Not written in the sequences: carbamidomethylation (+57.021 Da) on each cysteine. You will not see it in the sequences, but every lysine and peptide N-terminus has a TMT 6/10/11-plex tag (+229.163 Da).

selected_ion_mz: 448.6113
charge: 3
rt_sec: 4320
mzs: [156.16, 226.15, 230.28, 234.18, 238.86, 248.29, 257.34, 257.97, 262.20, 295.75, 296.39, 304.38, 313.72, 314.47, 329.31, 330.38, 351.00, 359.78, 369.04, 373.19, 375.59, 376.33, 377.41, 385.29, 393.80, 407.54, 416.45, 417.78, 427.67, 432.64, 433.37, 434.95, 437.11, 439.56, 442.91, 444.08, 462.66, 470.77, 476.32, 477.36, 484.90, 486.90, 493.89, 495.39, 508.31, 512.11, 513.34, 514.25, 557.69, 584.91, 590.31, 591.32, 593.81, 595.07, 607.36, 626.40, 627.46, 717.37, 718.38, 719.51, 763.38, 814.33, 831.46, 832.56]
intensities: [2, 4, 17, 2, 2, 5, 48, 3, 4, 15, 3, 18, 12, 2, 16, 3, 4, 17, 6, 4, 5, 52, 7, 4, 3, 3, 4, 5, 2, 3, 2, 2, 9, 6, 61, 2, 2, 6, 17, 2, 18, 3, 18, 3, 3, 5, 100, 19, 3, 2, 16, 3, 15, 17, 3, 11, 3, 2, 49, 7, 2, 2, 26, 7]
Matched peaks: y2 2+ at 257.34, b3 2+ at 295.75, y3 2+ at 313.72, b1 at 329.31, b4 2+ at 359.78, y1 at 376.33, y1 isotope at 377.41, precursor-H2O 3+ at 442.91, b2 at 476.32, b2 isotope at 477.36, b6 2+ at 484.90, y6 2+ at 508.31, y2 at 513.34, y2 isotope at 514.25, b3 at 590.31, b3 isotope at 591.32, y3 at 626.40, y3 isotope at 627.46, b4 at 718.38, b4 isotope at 719.51, b5 at 831.46, b5 isotope at 832.56
Peptide: VFNQLHK
Confidence: 0.99
Theoretical neutral mass: 1342.8127 Da
Bond coverage: 6 of 6
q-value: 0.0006
Source protein: Acetyl-CoA synthetase (PAPYR_1269, A0ABQ8UX06)
Position in protein: 576-582
Residues the ladder does not order: none

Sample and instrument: Sample species: Paratrimastix pyriformis. Sample details: material: cells; tmt channels: differential centrifugation subcellular fractions (LOPIT). Digestion enzyme: trypsin. Instrument and fragmentation method: Orbitrap Fusion, CID. Fragment m/z values are accurate only to about 0.5.